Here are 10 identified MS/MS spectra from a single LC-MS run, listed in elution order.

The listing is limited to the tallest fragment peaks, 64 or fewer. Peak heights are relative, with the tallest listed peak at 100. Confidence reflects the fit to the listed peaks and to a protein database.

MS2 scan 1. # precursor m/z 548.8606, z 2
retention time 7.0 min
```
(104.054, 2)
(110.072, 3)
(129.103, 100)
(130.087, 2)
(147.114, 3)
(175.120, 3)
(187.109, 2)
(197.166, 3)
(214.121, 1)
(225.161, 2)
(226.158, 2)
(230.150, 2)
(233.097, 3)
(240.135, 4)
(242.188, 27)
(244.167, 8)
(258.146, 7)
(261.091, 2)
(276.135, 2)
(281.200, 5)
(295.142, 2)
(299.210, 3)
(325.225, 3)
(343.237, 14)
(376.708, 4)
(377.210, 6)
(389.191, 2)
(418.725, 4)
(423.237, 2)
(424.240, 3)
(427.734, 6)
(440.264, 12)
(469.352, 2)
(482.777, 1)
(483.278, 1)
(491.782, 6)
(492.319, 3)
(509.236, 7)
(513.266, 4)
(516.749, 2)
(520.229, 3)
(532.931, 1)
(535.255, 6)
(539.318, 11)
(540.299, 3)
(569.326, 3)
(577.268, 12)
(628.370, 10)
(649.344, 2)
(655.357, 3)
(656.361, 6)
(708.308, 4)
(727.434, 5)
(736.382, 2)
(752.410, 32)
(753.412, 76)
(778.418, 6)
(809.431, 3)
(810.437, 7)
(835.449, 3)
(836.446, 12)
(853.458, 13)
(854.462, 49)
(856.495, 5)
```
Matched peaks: [(129.103, "y1-H2O"), (130.087, "y1-NH3"), (147.114, "y1"), (225.161, "b2-NH3"), (242.188, "b2"), (469.352, "b4"), (492.319, "y9^2+"), (628.370, "y6"), (727.434, "y7")]
Top hit: IKKVPVVADK
Match probability: 0.90
Monoisotopic mass: 1095.7016 Da
Share of listed intensity explained: 28%
Bonds covered: 5 of 9
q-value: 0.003
Likely also present: LKTPSQPPAR, 2+, precursor 547.82. Ions: y1 175.120, b3 343.237, y4 440.264, y6 655.357, y7 752.410, y8 853.458

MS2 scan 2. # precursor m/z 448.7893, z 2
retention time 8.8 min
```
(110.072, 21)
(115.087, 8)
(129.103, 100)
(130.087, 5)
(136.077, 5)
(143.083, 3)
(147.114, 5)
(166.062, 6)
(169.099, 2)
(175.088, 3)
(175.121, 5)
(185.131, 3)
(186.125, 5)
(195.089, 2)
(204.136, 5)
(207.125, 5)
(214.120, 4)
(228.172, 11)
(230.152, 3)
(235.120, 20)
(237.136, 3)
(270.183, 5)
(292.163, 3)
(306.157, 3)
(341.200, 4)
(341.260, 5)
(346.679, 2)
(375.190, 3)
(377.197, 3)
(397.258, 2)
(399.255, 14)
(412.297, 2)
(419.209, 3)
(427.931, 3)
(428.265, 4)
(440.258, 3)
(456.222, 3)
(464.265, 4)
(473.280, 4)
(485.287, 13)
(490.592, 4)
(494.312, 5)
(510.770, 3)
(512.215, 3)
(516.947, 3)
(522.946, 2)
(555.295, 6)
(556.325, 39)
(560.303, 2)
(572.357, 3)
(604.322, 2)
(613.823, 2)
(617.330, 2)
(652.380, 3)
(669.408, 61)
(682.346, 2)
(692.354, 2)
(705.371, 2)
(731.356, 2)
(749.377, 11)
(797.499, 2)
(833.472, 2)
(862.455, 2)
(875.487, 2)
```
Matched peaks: [(175.121, "y1"), (228.172, "b2"), (341.260, "b3"), (399.255, "y8^2+"), (412.297, "b4"), (428.265, "y4"), (485.287, "y5"), (556.325, "y6"), (652.380, "y7-NH3"), (669.408, "y7"), (797.499, "y8")]
Top hit: VKIAGPGVR
Match probability: 0.99
Monoisotopic mass: 895.5603 Da
Share of listed intensity explained: 34%
Bonds covered: 6 of 8
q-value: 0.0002
Likely also present: TKPHVNVGTIGHVDHGK, 4+, precursor 449.75. Ions: y1 147.114, y2 204.136, b2 230.152, y4 456.222, b4 464.265, y5 555.295, y6 692.354, y7 749.377, b8 833.472, y8 862.455

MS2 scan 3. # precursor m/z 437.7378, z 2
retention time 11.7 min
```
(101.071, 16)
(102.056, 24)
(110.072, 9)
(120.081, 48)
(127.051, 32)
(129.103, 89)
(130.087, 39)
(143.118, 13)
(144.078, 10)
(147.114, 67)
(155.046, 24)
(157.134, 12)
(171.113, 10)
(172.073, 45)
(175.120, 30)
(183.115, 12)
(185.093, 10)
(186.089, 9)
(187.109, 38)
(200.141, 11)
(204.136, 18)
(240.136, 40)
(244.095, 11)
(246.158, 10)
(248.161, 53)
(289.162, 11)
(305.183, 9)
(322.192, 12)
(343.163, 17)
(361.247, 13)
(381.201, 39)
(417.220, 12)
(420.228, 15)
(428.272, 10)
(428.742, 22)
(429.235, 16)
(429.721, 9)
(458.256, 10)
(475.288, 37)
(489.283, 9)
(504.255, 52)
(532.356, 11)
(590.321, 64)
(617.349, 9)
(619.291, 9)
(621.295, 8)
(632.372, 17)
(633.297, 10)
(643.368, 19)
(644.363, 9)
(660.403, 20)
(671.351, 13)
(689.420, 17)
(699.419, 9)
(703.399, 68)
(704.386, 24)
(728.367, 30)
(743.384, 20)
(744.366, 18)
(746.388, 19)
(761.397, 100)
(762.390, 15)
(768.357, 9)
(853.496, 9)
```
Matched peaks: [(129.103, "y1-H2O"), (130.087, "y1-NH3"), (144.078, "a2"), (147.114, "y1"), (155.046, "b2-NH3"), (172.073, "b2"), (248.161, "y2"), (343.163, "int(NLD)"), (361.247, "y3"), (458.256, "y4-NH3"), (475.288, "y4"), (590.321, "y5"), (703.399, "y6"), (728.367, "b7")]
Top hit: GNLDNLTK
Match probability: 0.99
Monoisotopic mass: 873.4556 Da
Share of listed intensity explained: 38%
Bonds covered: 6 of 7
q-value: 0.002

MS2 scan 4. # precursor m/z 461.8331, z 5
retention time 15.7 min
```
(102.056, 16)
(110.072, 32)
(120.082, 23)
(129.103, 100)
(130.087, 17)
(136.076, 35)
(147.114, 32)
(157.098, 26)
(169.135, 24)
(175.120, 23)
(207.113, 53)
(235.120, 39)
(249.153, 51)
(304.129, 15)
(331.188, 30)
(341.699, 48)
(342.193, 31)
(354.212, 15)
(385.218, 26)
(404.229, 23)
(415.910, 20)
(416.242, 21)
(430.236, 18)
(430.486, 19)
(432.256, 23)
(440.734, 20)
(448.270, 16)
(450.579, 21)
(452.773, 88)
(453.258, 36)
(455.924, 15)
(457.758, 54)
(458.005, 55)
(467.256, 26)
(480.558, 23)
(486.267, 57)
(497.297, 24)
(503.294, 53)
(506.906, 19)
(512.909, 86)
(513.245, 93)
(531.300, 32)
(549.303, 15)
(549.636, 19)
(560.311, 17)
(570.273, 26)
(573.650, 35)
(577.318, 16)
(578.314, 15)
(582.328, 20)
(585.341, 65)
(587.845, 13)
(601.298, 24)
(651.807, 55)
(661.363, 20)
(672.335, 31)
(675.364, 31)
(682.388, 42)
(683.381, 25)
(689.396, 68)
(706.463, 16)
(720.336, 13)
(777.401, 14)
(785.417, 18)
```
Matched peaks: [(102.056, "imm(E)"), (110.072, "imm(H)"), (120.082, "imm(F)"), (136.076, "imm(Y)"), (157.098, "a2"), (175.120, "y1"), (331.188, "y5^2+"), (385.218, "b7^2+"), (432.256, "y3"), (480.558, "y11^3+"), (512.909, "y12^3+"), (513.245, "y12^3+ 13C"), (560.311, "y4"), (570.273, "y9^2+"), (651.807, "y10^2+"), (661.363, "y5"), (682.388, "int(PVTLRD)"), (720.336, "y11^2+")]
Top hit: SPVTLRDPHYSEFDTQKER
Match probability: 0.90
Monoisotopic mass: 2304.1135 Da
Share of listed intensity explained: 29%
Bonds covered: 8 of 18
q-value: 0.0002
Likely also present: SLREDALKLHADHRGK, 4+, precursor 462.26. Ions: y1 147.114, b4 486.267, y4 497.297, b5 601.298, b6 672.335, b7 785.417

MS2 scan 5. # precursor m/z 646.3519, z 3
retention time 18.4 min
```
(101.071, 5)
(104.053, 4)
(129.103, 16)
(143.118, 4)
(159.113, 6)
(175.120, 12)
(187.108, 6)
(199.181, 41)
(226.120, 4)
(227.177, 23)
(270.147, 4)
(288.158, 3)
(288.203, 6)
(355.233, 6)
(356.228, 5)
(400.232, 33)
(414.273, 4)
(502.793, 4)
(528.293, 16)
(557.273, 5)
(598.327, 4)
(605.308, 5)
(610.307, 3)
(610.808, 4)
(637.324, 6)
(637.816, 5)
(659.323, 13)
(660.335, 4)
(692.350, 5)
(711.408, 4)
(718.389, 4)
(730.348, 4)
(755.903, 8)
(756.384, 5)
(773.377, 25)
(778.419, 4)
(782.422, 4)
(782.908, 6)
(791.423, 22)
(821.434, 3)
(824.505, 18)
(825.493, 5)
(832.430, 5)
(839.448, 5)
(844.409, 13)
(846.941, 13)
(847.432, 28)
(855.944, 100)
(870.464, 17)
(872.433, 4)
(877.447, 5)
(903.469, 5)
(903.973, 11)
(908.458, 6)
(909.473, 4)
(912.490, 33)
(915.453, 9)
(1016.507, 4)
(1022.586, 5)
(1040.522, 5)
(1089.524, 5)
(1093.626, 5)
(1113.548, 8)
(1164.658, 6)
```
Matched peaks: [(101.071, "imm(Q)"), (104.053, "imm(M)"), (175.120, "y1"), (199.181, "a2"), (226.120, "int(QP)"), (227.177, "b2"), (270.147, "int(APT)"), (400.232, "y3"), (502.793, "b10-H2O^2+"), (528.293, "y4"), (557.273, "y10^2+"), (659.323, "y5"), (718.389, "y13-H2O^2+"), (755.903, "y14^2+"), (773.377, "y6"), (782.422, "y15-H2O^2+"), (782.908, "y15-NH3^2+"), (791.423, "y15^2+"), (824.505, "b8"), (844.409, "y7"), (846.941, "y16-H2O^2+"), (847.432, "y16-NH3^2+"), (855.944, "y16^2+"), (903.469, "y17-H2O^2+"), (903.973, "y17-NH3^2+"), (912.490, "y17^2+"), (915.453, "y8"), (1016.507, "y9"), (1022.586, "b10"), (1093.626, "b11"), (1113.548, "y10"), (1164.658, "b12")]
Top hit: ILEAGRIAPTAANMQPQR
Match probability: 0.99
Monoisotopic mass: 1936.0313 Da
Share of listed intensity explained: 73%
Bonds covered: 13 of 17
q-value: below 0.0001

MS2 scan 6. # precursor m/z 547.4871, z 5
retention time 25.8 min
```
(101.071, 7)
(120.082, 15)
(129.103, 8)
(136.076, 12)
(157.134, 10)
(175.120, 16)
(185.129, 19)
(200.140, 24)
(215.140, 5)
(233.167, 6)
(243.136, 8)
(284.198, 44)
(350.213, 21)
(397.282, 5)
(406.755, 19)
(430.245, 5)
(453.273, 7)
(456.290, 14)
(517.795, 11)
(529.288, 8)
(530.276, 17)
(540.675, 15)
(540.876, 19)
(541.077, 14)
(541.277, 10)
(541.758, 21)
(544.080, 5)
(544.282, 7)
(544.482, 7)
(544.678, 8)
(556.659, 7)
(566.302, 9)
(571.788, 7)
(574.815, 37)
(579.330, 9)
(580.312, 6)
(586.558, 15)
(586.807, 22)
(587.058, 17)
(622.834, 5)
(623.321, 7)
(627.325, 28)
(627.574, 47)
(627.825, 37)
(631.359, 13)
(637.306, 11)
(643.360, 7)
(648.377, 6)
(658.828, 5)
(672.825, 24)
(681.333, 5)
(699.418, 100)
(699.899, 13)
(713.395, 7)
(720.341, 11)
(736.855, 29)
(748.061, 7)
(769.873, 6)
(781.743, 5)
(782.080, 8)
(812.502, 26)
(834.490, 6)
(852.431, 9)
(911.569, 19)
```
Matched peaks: [(101.071, "imm(Q)"), (120.082, "imm(F)"), (136.076, "imm(Y)"), (175.120, "y1"), (453.273, "y7^2+"), (517.795, "y8^2+"), (544.080, "parent-NH3^5+"), (544.282, "parent-NH3^5+ 13C"), (544.482, "parent-NH3^5+ 13C2"), (544.678, "parent-NH3^5+ 13C3"), (566.302, "y9-NH3^2+"), (571.788, "b9^2+"), (574.815, "y9^2+"), (579.330, "b5"), (622.834, "y10-NH3^2+"), (631.359, "y10^2+"), (637.306, "b10^2+"), (672.825, "b11^2+"), (736.855, "b12^2+"), (834.490, "y6")]
Top hit: PIRPDERDYMAQINEAKEFVRR
Match probability: 0.90
Monoisotopic mass: 2732.3817 Da
Share of listed intensity explained: 26%
Bonds covered: 10 of 21
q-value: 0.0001

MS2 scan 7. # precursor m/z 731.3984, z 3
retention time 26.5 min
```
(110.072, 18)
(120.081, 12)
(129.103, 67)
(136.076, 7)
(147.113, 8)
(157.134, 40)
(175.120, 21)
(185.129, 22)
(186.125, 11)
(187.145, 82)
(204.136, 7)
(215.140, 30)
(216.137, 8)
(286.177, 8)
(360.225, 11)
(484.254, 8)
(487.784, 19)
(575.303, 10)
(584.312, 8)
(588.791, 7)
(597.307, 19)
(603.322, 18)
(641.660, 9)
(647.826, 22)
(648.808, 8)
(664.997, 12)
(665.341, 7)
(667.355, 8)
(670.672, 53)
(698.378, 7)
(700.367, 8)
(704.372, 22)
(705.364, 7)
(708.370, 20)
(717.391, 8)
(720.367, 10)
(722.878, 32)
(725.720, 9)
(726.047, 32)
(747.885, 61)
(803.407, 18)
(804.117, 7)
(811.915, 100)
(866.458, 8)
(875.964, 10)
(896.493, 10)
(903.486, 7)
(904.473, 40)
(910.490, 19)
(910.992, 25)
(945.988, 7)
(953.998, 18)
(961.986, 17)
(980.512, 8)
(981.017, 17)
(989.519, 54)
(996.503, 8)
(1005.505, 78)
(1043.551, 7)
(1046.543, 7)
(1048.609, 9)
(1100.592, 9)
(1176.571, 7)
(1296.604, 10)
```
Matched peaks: [(110.072, "imm(H)"), (120.081, "imm(F)"), (129.103, "y1-H2O"), (147.113, "y1"), (186.125, "y2-H2O"), (187.145, "a2"), (204.136, "y2"), (215.140, "b2"), (286.177, "b3"), (360.225, "y4"), (575.303, "b11^2+"), (725.720, "parent-NH3^3+"), (896.493, "y8"), (910.490, "y16^2+"), (910.992, "y16^2+ 13C"), (953.998, "y17^2+"), (980.512, "y18-H2O^2+"), (981.017, "y18-NH3^2+"), (989.519, "y18^2+"), (1043.551, "y9"), (1100.592, "y10")]
Top hit: TLASPSRLEHGFNFFKGVGK
Match probability: 0.90
Monoisotopic mass: 2191.1538 Da
Share of listed intensity explained: 34%
Bonds covered: 9 of 19
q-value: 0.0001

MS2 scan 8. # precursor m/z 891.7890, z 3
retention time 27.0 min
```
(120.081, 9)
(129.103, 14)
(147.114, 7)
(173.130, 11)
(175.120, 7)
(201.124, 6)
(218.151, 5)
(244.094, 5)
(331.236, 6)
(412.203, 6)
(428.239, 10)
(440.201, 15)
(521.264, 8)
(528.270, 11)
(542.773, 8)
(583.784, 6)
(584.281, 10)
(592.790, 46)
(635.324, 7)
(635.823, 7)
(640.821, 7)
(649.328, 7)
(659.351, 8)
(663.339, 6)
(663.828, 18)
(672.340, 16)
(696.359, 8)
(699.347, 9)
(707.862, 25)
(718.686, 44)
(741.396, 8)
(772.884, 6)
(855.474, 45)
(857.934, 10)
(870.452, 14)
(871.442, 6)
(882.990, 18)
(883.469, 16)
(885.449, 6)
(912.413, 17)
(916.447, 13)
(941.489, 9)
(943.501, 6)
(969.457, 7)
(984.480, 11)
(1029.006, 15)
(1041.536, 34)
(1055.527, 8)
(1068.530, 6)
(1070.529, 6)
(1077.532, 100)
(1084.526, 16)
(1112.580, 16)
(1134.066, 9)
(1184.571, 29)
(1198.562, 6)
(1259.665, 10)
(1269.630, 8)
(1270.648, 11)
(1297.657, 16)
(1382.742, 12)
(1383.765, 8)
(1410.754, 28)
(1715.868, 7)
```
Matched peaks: [(120.081, "imm(F)"), (175.120, "y1"), (244.094, "int(DGA)"), (428.239, "y8^2+"), (521.264, "y10^2+"), (635.324, "b12-NH3^2+"), (635.823, "b12-NH3^2+ 13C"), (659.351, "y6"), (663.339, "b13-H2O^2+"), (663.828, "b13-NH3^2+"), (672.340, "b13^2+"), (699.347, "b14-NH3^2+"), (707.862, "b14^2+"), (741.396, "y7-NH3"), (772.884, "b15-NH3^2+"), (855.474, "y8"), (943.501, "b9"), (1041.536, "y10"), (1112.580, "y11"), (1184.571, "b24-H2O^2+"), (1269.630, "b12-NH3")]
Top hit: QGATHLHVVDLDGAFAGEPVNDAAIR
Match probability: 0.90
Monoisotopic mass: 2672.3307 Da
Share of listed intensity explained: 32%
Bonds covered: 8 of 25
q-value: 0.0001
Likely also present: TVNNRGVEANEILPPNMPGYKANPAGYSYDLAK, 4+, precursor 891.70. Ions: y1 147.114, b2 201.124, y2 218.151, y3 331.236, y6 696.359, b8 870.452, y8 916.447, b9 941.489, b10 1055.527, b12 1297.657

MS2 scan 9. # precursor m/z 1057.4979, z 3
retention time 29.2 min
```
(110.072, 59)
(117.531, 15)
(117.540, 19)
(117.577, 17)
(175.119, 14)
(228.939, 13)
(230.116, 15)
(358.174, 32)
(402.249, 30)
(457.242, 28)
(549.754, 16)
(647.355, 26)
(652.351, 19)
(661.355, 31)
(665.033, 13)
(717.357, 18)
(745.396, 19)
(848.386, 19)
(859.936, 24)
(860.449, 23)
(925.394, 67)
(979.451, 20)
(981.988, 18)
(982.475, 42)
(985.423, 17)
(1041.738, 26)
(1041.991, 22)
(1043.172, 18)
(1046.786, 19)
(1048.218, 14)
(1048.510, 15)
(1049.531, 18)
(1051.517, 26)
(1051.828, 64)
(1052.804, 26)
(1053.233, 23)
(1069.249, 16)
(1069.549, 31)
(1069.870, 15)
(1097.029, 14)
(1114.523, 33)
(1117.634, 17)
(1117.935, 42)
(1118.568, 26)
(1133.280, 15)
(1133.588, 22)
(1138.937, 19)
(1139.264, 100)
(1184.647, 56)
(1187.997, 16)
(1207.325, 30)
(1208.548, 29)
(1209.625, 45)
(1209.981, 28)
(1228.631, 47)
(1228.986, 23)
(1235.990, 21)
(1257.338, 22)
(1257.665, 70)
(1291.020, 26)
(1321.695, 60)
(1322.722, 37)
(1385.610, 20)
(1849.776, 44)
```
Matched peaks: [(110.072, "imm(H)"), (175.119, "y1"), (402.249, "y3"), (652.351, "b11-H2O^2+"), (661.355, "b11^2+"), (717.357, "y6"), (745.396, "b13^2+"), (848.386, "y7"), (859.936, "b15^2+"), (925.394, "y16^2+"), (979.451, "y8"), (981.988, "b17^2+"), (985.423, "y17-NH3^2+"), (1051.828, "parent-NH3^3+"), (1184.647, "b10"), (1187.997, "y20^2+"), (1208.548, "y10"), (1321.695, "b11"), (1849.776, "y16")]
Top hit: ANIRELVTWTHPANDEDTQMMAEDNLR
Match probability: 0.90
Monoisotopic mass: 3169.4557 Da
Share of listed intensity explained: 34%
Bonds covered: 11 of 26
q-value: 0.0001

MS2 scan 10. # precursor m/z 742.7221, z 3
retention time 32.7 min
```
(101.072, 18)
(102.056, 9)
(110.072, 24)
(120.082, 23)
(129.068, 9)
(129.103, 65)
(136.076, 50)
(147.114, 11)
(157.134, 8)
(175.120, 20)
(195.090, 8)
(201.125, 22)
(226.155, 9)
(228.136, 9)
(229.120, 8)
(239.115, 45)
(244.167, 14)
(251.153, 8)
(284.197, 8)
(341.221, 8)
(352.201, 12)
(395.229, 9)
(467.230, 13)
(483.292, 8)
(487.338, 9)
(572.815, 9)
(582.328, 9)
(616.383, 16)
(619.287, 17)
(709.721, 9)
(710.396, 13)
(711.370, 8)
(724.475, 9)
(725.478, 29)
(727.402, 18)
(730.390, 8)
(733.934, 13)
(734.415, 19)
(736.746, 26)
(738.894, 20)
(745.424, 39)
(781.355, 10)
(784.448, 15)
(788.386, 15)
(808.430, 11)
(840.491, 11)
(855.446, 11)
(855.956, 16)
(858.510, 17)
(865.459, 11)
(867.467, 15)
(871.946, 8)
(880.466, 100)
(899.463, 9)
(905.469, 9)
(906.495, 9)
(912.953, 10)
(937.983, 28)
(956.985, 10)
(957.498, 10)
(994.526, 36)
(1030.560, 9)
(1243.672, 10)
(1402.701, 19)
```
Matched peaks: [(101.072, "imm(Q)"), (102.056, "imm(E)"), (110.072, "imm(H)"), (120.082, "imm(F)"), (175.120, "y1"), (239.115, "b2"), (352.201, "b3"), (467.230, "b4"), (619.287, "b11^2+"), (871.946, "y15-NH3^2+"), (880.466, "y15^2+"), (937.983, "y16^2+"), (994.526, "y17^2+")]
Top hit: THIDPELGMQDFIAREVVR
Match probability: 0.90
Monoisotopic mass: 2225.1263 Da
Share of listed intensity explained: 32%
Bonds covered: 5 of 18
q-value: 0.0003

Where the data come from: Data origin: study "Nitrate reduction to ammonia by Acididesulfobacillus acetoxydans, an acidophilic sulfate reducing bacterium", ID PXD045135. The sample was obtained from Acididesulfobacillus acetoxydans. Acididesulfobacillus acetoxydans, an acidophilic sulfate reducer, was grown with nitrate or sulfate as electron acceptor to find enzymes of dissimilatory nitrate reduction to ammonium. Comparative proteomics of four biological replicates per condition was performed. Sample details: strain: DSM 29876; material: cells; medium: anoxic basal medium with glycerol and yeast extract; time: mid-exponential phase; treatment: sulfate as electron acceptor (20 mM sulfate). Digest: trypsin. Setup: Orbitrap Exploris 480, HCD.